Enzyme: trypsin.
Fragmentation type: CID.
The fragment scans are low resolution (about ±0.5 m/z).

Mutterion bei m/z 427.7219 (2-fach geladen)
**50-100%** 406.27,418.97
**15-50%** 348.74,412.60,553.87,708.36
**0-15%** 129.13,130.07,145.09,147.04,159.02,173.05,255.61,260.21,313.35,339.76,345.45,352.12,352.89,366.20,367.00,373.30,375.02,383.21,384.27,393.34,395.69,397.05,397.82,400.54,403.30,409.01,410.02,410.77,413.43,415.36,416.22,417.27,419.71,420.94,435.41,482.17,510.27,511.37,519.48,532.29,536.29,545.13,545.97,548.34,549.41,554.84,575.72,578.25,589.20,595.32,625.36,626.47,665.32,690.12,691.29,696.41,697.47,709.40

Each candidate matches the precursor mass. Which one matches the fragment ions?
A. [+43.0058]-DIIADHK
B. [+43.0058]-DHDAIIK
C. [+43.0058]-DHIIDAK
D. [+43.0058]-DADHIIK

D. In terms of matched b and y ions, the counts are 5 for A, 10 for B, 6 for C and 14 for D.

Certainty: 85%
Identified fragments: 418.97 p-H2O++; 348.74 y6++; 708.36 b6+; 696.41 y6+; 625.36 y5+; 595.32 b5+; 510.27 y4+; 147.04 y1+; 482.17 b4+; 260.21 y2+; 373.30 y3+; 159.02 b1+; 709.40 b6+ iso1; 129.13 y1-H2O+; 697.47 y6+ iso1; 511.37 y4+ iso1; 626.47 y5+ iso1